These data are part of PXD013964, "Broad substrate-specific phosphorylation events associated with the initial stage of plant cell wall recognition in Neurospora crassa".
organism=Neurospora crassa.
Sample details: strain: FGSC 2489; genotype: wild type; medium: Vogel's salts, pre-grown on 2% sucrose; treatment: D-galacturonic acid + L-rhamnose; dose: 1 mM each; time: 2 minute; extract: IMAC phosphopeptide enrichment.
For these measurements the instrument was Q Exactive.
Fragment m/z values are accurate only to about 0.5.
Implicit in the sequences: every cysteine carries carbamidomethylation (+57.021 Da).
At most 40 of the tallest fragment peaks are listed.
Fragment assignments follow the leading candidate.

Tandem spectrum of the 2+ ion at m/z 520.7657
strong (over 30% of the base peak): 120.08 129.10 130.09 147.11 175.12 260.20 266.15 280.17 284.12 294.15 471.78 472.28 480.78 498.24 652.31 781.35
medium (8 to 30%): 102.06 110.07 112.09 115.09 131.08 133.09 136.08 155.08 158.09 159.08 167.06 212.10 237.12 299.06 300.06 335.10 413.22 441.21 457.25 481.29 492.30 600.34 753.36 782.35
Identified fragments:
y1-H2O: 129.10
a1: 133.09
y1: 147.11
y2: 260.20
a3: 413.22
b3: 441.21
b4-H3PO4: 457.25
prec-H3PO4++: 471.78
y5: 600.34
a6: 753.36
b6: 781.35
b6 13C: 782.35
Assignment: CLS[Phospho]NLLIK
Est. probability: 99%
Lower-ranked matches: none
Elemental formula: C42H78N11O15PS; Share of listed intensity explained: 37%; Bond coverage: 3 of 7